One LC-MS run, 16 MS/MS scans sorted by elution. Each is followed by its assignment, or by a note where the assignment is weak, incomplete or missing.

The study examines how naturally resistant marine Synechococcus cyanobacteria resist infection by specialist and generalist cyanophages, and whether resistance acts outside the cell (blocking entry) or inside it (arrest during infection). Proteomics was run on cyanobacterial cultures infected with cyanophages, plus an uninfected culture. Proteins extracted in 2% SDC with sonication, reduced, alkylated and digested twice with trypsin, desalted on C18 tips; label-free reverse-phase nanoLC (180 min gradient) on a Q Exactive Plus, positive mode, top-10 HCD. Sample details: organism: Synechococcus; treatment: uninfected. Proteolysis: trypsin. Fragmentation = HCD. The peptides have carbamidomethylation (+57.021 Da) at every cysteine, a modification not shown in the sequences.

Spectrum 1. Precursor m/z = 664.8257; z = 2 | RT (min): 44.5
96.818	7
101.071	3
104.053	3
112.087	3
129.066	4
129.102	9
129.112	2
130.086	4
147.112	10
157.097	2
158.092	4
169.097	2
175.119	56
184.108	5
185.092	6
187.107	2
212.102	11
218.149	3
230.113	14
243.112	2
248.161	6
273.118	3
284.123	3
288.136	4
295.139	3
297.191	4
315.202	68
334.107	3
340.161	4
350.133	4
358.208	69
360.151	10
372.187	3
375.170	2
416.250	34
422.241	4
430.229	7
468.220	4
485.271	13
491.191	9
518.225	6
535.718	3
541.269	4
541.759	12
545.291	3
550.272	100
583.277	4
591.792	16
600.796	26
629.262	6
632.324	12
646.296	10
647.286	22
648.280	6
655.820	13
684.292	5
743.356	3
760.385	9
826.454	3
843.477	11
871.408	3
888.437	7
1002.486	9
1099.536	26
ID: GATPNQQSEPATK
Probability: 99%
Calculated mass: 1327.6368 Da | Cleavages seen: 10 of 12 | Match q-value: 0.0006 | Specificity: one end was not made by the enzyme
Fragment ions: 101.071 = a2+, 129.066 = b2+, 129.102 = y1-H2O+, 130.086 = y1-NH3+, 147.112 = y1+, 169.097 = internal PA, 212.102 = b3-H2O+, 230.113 = b3+, 248.161 = y2+, 340.161 = internal PNQ, 416.250 = y4+, 468.220 = internal PNQQ, 541.269 = y10-H2O++, 541.759 = y10-NH3++, 545.291 = y5+, 550.272 = y10++, 591.792 = y11-H2O++, 600.796 = y11++, 632.324 = y6+, 655.820 = precursor-H2O++, 684.292 = internal PNQQSE, 743.356 = y7-NH3+, 760.385 = y7+, 871.408 = y8-NH3+, 888.437 = y8+, 1002.486 = y9+, 1099.536 = y10+

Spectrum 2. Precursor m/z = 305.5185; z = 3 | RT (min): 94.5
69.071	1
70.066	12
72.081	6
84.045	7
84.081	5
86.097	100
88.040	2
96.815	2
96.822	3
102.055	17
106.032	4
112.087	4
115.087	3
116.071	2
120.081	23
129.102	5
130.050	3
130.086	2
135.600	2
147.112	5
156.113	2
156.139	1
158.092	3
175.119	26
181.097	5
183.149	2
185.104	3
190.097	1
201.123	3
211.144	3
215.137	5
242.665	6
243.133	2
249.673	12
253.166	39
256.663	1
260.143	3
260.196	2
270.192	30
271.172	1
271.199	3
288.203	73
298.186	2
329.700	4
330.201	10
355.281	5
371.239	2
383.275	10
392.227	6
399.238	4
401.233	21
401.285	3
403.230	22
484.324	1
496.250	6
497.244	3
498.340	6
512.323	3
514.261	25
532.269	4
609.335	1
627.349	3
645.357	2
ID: LRLEDIR
Probability: 99%
Calculated mass: 913.5345 Da | Cleavages seen: 6 of 6 | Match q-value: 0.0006 | Specificity: one end was not made by the enzyme
Fragment ions: 84.045 = Imm-E-H2O, 86.097 = Imm-L/I, 88.040 = Imm-D, 102.055 = Imm-E, 112.087 = Imm-R-NH3, 135.600 = b2++, 158.092 = y1-NH3+, 175.119 = y1+, 215.137 = internal LE-CO, 243.133 = internal LE, 253.166 = b2-NH3+, 256.663 = b4++, 270.192 = b2+, 288.203 = y2+, 355.281 = a3+, 383.275 = b3+, 392.227 = y6-H2O++, 401.233 = y6++, 403.230 = y3+, 484.324 = a4+, 512.323 = b4+, 514.261 = y4-H2O+, 532.269 = y4+, 609.335 = b5-H2O+, 627.349 = b5+, 645.357 = y5+

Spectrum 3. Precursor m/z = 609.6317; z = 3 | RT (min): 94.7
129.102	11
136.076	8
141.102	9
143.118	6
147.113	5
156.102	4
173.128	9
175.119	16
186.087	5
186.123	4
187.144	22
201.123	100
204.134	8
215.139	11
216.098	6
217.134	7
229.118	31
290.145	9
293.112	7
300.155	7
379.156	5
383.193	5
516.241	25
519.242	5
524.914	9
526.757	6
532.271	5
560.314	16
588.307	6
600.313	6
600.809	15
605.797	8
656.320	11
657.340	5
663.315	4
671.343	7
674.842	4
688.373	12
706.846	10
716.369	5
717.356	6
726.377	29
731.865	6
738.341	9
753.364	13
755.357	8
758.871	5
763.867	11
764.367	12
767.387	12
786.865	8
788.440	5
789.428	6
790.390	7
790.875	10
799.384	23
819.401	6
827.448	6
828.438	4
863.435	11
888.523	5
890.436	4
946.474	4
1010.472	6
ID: DIANTTTVM[+15.9949]HPIPEDR isolated at M+1
Probability: 99%
Calculated mass: 1824.8676 Da | Cleavages seen: 11 of 15 | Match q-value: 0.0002
Fragment ions: 175.119 = y1+, 186.087 = internal AN, 201.123 = a2+, 216.098 = internal NT, 229.118 = b2+, 290.145 = y2+, 300.155 = b3+, 516.241 = y4+, 605.797 = y10++, 656.320 = y11++, 674.842 = y12-CH4SO++, 706.846 = y12++, 726.377 = y6+, 731.865 = y13-CH4SO++, 755.357 = y13-NH3++, 763.867 = y13++, 764.367 = y13++ iso1, 767.387 = y14-CH4SO++, 790.875 = y14-NH3++, 799.384 = y14++, 863.435 = y7+, 946.474 = y8-CH4SO+, 1010.472 = y8+

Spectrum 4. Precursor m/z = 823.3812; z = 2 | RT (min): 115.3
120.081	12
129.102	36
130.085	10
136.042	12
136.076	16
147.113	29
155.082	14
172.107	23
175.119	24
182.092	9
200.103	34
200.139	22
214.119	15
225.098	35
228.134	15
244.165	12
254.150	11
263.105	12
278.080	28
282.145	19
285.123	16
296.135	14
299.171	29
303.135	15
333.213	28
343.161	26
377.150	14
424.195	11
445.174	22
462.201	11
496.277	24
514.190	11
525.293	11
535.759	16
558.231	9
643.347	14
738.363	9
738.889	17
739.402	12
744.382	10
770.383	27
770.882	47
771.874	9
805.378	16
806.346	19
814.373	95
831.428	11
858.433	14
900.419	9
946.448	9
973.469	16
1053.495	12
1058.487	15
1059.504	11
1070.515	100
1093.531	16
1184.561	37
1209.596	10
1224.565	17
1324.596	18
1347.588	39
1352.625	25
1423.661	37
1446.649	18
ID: QAVM[+31.9898]NPDNTFYSVK
Probability: 90%
Calculated mass: 1644.7454 Da | Cleavages seen: 11 of 13 | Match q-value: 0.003
Fragment ions: 120.081 = Imm-F, 129.102 = y1-H2O+, 130.085 = y1-NH3+, 136.076 = Imm-Y, 147.113 = y1+, 172.107 = a2+, 182.092 = b2-H2O+, 200.103 = b2+, 263.105 = internal VM[+31.9898], 278.080 = internal M[+31.9898]N, 282.145 = b3-NH3+, 299.171 = b3+, 333.213 = y3+, 377.150 = internal VM[+31.9898]N, 445.174 = b4-NH3+, 462.201 = b4+, 496.277 = y4+, 535.759 = y9++, 558.231 = b5-H2O+, 643.347 = y5+, 744.382 = y6+, 814.373 = precursor-H2O++, 858.433 = y7+, 973.469 = y8+, 1053.495 = y9-NH3+, 1070.515 = y9+, 1184.561 = y10+, 1347.588 = y11+, 1446.649 = y12+

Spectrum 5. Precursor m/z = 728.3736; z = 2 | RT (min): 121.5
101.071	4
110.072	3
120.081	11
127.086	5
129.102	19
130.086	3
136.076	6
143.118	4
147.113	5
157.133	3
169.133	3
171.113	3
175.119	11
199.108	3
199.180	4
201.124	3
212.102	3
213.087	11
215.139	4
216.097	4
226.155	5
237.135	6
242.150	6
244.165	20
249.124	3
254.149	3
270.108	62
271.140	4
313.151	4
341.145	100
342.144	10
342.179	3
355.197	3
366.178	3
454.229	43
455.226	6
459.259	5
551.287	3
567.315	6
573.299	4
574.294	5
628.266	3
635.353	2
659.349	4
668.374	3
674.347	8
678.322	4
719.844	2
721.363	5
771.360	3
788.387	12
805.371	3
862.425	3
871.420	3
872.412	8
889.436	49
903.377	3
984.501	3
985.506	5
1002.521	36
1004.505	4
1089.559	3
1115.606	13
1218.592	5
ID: no peptide assigned

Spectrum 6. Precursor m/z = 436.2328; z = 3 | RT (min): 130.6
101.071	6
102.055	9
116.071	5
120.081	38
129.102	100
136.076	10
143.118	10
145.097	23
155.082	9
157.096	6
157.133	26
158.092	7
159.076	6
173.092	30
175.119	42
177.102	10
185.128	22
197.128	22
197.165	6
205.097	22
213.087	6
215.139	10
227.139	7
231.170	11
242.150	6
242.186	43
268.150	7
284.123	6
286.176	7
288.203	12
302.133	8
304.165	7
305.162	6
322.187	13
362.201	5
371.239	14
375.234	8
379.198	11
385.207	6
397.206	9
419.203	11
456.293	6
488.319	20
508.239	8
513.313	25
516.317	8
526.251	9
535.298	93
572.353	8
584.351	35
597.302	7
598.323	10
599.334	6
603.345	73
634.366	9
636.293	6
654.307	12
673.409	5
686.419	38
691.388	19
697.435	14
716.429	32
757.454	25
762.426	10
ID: ELATEAGVVNFR isolated at M+1
Probability: 99%
Calculated mass: 1304.6725 Da | Cleavages seen: 6 of 11 | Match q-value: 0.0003
Fragment ions: 102.055 = a1+, 120.081 = Imm-F, 158.092 = y1-NH3+, 175.119 = y1+, 215.139 = a2+, 268.150 = y4++, 284.123 = internal ATE-H2O, 286.176 = a3+, 302.133 = internal ATE, 305.162 = y2-NH3+, 322.187 = y2+, 397.206 = b4-H2O+, 419.203 = y3-NH3+, 526.251 = b5-H2O+, 535.298 = y4+, 634.366 = y5+, 654.307 = b7-H2O+, 691.388 = y6+, 762.426 = y7+

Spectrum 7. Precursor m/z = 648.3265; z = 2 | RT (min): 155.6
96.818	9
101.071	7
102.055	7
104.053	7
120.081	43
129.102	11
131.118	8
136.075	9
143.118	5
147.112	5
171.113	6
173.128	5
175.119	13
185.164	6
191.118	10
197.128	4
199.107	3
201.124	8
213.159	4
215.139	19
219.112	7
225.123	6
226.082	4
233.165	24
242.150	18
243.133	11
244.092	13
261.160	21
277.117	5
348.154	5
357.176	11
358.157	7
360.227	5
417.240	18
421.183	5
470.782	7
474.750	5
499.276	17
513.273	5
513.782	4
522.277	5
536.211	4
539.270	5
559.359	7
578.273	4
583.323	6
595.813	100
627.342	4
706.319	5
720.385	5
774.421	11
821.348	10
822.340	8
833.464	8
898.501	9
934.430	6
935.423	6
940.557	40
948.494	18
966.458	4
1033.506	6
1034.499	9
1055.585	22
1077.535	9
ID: FIVLDGIDGCGK isolated at M+2
Probability: 80%
Fragment ions: 120.081 = Imm-F, 129.102 = y1-H2O+, 147.112 = y1+, 233.165 = a2+, 261.160 = b2+, 360.227 = b3+, 421.183 = y4+, 536.211 = y5+, 627.342 = b6-H2O+, 706.319 = y7+, 821.348 = y8+, 934.430 = y9+, 1033.506 = y10+

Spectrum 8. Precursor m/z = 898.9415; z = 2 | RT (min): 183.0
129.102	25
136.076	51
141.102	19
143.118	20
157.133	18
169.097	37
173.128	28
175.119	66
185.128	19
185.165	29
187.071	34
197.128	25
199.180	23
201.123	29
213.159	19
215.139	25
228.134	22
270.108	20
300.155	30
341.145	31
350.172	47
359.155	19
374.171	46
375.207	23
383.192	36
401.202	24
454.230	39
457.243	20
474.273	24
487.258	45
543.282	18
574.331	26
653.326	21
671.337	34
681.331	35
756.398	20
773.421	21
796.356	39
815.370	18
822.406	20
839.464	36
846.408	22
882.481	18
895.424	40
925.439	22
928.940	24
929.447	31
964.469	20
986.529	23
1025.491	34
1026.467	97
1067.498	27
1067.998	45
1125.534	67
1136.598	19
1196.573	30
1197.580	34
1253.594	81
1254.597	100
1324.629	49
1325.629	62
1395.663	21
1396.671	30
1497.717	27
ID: DAITAAGAVMVDNSSAFR isolated at M+1
Probability: 99%
Calculated mass: 1794.8570 Da | Cleavages seen: 12 of 17 | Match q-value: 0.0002
Fragment ions: 175.119 = y1+, 187.071 = b2+, 228.134 = internal GAV, 300.155 = b3+, 383.192 = b4-H2O+, 401.202 = b4+, 454.230 = b5-H2O+, 543.282 = b6+, 653.326 = b8-H2O+, 671.337 = b8+, 681.331 = y6+, 796.356 = y7+, 895.424 = y8+, 1026.467 = y9+, 1125.534 = y10+, 1196.573 = y11+, 1197.580 = y11+ iso1, 1253.594 = y12+, 1254.597 = y12+ iso1, 1324.629 = y13+, 1325.629 = y13+ iso1, 1395.663 = y14+, 1396.671 = y14+ iso1

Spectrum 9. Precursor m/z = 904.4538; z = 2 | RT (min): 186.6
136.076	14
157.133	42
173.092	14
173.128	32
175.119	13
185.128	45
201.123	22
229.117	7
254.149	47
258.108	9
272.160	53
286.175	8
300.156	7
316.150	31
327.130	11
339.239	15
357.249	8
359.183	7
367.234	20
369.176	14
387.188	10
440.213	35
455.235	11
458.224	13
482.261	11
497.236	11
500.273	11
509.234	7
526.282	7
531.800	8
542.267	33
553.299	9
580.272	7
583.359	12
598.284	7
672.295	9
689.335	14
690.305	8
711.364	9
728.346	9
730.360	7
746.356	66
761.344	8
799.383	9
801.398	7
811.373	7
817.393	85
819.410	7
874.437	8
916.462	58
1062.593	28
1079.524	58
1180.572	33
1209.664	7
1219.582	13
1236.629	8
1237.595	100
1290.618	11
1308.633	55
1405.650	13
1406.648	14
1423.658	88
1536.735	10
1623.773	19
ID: ALSIDAGTYEAGFSHLR
Probability: 75%
Fragment ions: 136.076 = Imm-Y, 157.133 = a2+, 173.128 = internal LS-CO, 175.119 = y1+, 185.128 = b2+, 201.123 = internal LS, 229.117 = internal ID, 254.149 = b3-H2O+, 258.108 = internal EAG, 272.160 = b3+, 300.156 = internal IDA, 316.150 = internal SID, 367.234 = b4-H2O+, 387.188 = internal SIDA, 482.261 = b5-H2O+, 500.273 = b5+, 553.299 = b6-H2O+, 711.364 = b8-H2O+, 817.393 = b16++, 874.437 = b9-H2O+, 916.462 = y8+, 1079.524 = y9+, 1180.572 = y10+, 1219.582 = y11-H2O+, 1237.595 = y11+, 1290.618 = y12-H2O+, 1308.633 = y12+, 1405.650 = y13-H2O+, 1406.648 = y13-H2O+ iso1, 1423.658 = y13+, 1536.735 = y14+, 1623.773 = y15+

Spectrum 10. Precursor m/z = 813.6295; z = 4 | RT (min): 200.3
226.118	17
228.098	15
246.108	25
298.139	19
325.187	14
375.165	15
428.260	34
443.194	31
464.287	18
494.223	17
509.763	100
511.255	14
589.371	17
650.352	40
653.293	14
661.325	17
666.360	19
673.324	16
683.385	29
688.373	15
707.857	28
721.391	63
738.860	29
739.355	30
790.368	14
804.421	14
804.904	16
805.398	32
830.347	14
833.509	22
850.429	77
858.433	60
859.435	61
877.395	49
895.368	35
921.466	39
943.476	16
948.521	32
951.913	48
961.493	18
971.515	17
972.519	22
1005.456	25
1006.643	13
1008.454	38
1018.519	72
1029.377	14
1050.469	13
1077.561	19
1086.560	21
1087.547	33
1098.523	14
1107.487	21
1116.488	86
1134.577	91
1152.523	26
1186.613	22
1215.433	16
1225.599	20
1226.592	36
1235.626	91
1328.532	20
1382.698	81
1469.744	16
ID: GEAEDGHGFEGELSKDMLLTDPAEAADFVAK isolated at M+2
Probability: 90%
Calculated mass: 3248.4820 Da | Cleavages seen: 11 of 30 | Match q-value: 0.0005
Fragment ions: 298.139 = internal PAE, 464.287 = y4+, 509.763 = y10++, 650.352 = y6+, 721.391 = y7+, 850.429 = y8+, 895.368 = b17++, 921.466 = y9+, 951.913 = b18++, 1008.454 = b19++, 1018.519 = y10+, 1029.377 = b10+, 1050.469 = b20-NH3++, 1107.487 = b21-H2O++, 1116.488 = b21++, 1328.532 = b13+

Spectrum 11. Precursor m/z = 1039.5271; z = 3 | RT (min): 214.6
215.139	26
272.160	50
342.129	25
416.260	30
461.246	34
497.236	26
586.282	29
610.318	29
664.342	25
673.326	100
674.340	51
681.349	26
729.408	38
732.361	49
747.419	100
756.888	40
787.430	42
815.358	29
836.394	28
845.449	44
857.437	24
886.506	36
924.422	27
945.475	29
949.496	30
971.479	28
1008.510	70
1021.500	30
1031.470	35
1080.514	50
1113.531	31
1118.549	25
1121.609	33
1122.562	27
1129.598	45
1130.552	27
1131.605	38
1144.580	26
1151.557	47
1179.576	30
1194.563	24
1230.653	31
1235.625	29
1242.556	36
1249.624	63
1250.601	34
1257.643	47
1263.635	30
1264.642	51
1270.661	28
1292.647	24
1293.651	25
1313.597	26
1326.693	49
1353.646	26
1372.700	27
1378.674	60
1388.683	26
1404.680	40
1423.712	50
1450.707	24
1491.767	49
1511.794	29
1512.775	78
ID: HPAIQTVPYN[+0.9840]GLAESLSTNLYLNSDGAIR isolated at M+1
Probability: 90%
Calculated mass: 3114.5622 Da | Cleavages seen: 12 of 28
Fragment ions: 416.260 = y4+, 729.408 = b7-H2O+, 732.361 = y7+, 747.419 = b7+, 845.449 = y8+, 1008.510 = y9+, 1121.609 = y10+, 1122.562 = b10+, 1179.576 = b11+, 1235.625 = y11+, 1249.624 = b23++, 1292.647 = b12+, 1293.651 = b12+ iso1, 1423.712 = y13+

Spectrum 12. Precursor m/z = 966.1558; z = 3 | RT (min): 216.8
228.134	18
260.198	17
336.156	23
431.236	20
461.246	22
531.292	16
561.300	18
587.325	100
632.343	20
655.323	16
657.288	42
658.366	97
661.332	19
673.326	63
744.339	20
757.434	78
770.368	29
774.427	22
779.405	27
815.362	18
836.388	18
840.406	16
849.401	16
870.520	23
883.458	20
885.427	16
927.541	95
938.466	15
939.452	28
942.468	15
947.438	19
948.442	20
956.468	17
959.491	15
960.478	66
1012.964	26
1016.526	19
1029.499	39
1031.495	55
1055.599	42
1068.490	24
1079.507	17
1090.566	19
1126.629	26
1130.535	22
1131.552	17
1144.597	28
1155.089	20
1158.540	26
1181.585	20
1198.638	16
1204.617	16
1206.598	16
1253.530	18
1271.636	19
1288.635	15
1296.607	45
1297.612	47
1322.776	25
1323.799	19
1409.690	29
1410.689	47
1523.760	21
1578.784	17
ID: GLFSAGQLNGTTGYEEAAAQGLVAGVNAAR isolated at M+3
Probability: 60%
Alternative assignments: GLFSAGQLN[+0.9840]GTTGYEEAAAQGLVAGVNAAR isolated at M+2 (30%)
The 1 Da shift has two readings: isotope or deamidation.
Fragment ions for the first candidate: 228.134 = internal VAG, 431.236 = y4+, 587.325 = y6+, 658.366 = y7+, 661.332 = b7+, 757.434 = y8+, 774.427 = b8+, 870.520 = y9+, 927.541 = y10+, 959.491 = precursor-NH3+++, 1029.499 = b11-NH3+, 1055.599 = y11+, 1126.629 = y12+, 1130.535 = b12-NH3+, 1204.617 = b13+, 1288.635 = y27++, 1409.690 = y29-H2O++

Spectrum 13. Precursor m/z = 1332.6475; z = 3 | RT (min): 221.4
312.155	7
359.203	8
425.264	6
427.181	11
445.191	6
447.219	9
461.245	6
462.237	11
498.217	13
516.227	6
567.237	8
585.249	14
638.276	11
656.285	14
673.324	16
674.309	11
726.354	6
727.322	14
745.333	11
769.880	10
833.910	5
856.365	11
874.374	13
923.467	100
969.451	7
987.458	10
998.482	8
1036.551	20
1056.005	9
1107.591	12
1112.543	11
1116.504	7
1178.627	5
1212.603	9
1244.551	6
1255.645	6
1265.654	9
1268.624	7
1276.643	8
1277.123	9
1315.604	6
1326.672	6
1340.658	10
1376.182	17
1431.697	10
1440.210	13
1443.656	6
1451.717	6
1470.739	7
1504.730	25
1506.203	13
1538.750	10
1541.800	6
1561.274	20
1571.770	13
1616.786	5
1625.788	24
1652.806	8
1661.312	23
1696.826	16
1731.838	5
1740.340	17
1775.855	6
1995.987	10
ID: ESLDASAAELEQAQQSLLDSELQSGESAALPTGQDHLR isolated at M+1
Probability: 99%
Calculated mass: 3993.9039 Da | Cleavages seen: 24 of 37 | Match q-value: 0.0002
Fragment ions: 312.155 = b3-H2O+, 425.264 = y3+, 427.181 = b4-H2O+, 445.191 = b4+, 462.237 = y8++, 498.217 = b5-H2O+, 516.227 = b5+, 585.249 = b6-H2O+, 656.285 = b7-H2O+, 726.354 = y14++, 727.322 = b8-H2O+, 745.333 = b8+, 769.880 = y15++, 833.910 = y16++, 856.365 = b9-H2O+, 874.374 = b9+, 923.467 = y8+, 969.451 = b10-H2O+, 987.458 = b10+, 998.482 = y19++, 1036.551 = y9+, 1056.005 = y20++, 1107.591 = y10+, 1112.543 = y21++, 1116.504 = b11+, 1178.627 = y11+, 1212.603 = y23++, 1244.551 = b12+, 1265.654 = y12+, 1276.643 = y24++, 1315.604 = b13+, 1340.658 = y25++, 1376.182 = y26++, 1431.697 = y27-NH3++, 1440.210 = y27++, 1443.656 = b14+, 1451.717 = y14+, 1504.730 = y28++, 1538.750 = y15+, 1561.274 = y29++, 1616.786 = y30-H2O++, 1625.788 = y30++, 1652.806 = y31-NH3++, 1661.312 = y31++, 1696.826 = y32++, 1731.838 = y33-NH3++, 1740.340 = y33++, 1775.855 = y34++, 1995.987 = y19+

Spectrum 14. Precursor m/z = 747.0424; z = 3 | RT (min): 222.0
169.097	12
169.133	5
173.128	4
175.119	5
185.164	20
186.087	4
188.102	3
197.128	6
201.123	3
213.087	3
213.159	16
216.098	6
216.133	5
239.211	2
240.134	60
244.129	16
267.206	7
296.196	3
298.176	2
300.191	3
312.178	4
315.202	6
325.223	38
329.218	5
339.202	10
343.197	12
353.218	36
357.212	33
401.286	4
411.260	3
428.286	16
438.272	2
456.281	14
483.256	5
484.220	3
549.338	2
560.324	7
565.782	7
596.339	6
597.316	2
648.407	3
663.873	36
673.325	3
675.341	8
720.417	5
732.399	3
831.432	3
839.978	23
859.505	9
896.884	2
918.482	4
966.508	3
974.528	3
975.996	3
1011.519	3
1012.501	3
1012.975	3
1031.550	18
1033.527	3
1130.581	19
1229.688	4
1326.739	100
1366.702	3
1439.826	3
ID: TVIDTMFEAVPDWTQTQVR isolated at M+2
Probability: 45%
Fragment ions: 173.128 = a2+, 175.119 = y1+, 201.123 = b2+, 296.196 = b3-H2O+, 565.782 = y9++, 732.399 = y6+, 918.482 = y7+

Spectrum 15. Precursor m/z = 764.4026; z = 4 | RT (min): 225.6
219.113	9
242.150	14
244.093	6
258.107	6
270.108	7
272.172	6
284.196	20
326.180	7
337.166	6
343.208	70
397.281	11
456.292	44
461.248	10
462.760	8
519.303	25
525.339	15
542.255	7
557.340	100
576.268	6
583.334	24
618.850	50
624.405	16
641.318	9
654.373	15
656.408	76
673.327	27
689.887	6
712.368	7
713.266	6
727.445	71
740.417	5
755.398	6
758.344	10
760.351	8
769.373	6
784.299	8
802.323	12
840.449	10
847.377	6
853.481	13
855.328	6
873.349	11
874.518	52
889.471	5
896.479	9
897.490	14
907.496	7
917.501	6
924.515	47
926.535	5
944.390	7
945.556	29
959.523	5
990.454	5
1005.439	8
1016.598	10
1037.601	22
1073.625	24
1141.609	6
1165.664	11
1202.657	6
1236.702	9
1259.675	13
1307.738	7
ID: LAVLQVNDALQAAAEGTEGEGAAFAVTLPAR isolated at M+1
Probability: 99%
Calculated mass: 3052.5829 Da | Cleavages seen: 21 of 30 | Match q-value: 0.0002
Fragment ions: 219.113 = internal AF, 242.150 = internal LQ, 244.093 = internal GEG, 258.107 = internal AEG, 284.196 = b3+, 326.180 = y3-NH3+, 343.208 = y3+, 397.281 = b4+, 456.292 = y4+, 525.339 = b5+, 557.340 = y5+, 624.405 = b6+, 656.408 = y6+, 727.445 = y7+, 853.481 = b8+, 874.518 = y8+, 907.496 = b9-NH3+, 924.515 = b9+, 945.556 = y9+, 1016.598 = y10+, 1037.601 = b10+, 1073.625 = y11+, 1165.664 = b11+, 1202.657 = y12+, 1236.702 = b12+, 1259.675 = y13+, 1307.738 = b13+

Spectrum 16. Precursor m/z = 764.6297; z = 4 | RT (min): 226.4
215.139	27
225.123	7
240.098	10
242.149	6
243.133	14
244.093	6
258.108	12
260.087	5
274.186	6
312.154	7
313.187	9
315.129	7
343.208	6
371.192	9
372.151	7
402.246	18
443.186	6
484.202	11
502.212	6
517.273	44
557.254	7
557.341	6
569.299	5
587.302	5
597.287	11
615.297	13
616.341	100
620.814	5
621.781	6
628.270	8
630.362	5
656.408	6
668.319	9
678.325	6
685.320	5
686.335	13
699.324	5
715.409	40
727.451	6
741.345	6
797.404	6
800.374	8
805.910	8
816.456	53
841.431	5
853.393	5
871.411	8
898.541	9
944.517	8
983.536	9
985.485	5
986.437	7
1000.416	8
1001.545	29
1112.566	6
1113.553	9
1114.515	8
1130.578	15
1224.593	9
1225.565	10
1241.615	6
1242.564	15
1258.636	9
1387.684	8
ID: EISN[+0.9840]GIANADQQLAQLEQEGQTVVDQVR isolated at M+1
Probability: 90%
Calculated mass: 3053.4902 Da | Cleavages seen: 19 of 27
Fragment ions: 215.139 = a2+, 225.123 = b2-H2O+, 240.098 = internal EQ-H2O, 242.149 = internal QL, 243.133 = b2+, 244.093 = internal DQ, 258.108 = internal EQ, 260.087 = internal SN[+0.9840]G, 274.186 = y2+, 312.154 = b3-H2O+, 313.187 = internal QLA, 315.129 = internal ADQ, 371.192 = internal QLE, 372.151 = internal DQQ, 402.246 = y3+, 443.186 = internal ADQQ, 484.202 = b5-H2O+, 502.212 = b5+, 517.273 = y4+, 587.302 = a6+, 597.287 = b6-H2O+, 615.297 = b6+, 616.341 = y5+, 620.814 = y11-H2O++, 668.319 = b7-H2O+, 686.335 = b7+, 715.409 = y6+, 800.374 = b8+, 805.910 = y14-H2O++, 816.456 = y7+, 841.431 = y15-H2O++, 853.393 = b9-H2O+, 871.411 = b9+, 944.517 = y8+, 983.536 = y9-H2O+, 986.437 = b10+, 1001.545 = y9+, 1112.566 = y10-H2O+, 1113.553 = y10-NH3+, 1130.578 = y10+, 1241.615 = y11-NH3+, 1242.564 = b12+, 1258.636 = y11+, 1387.684 = y12+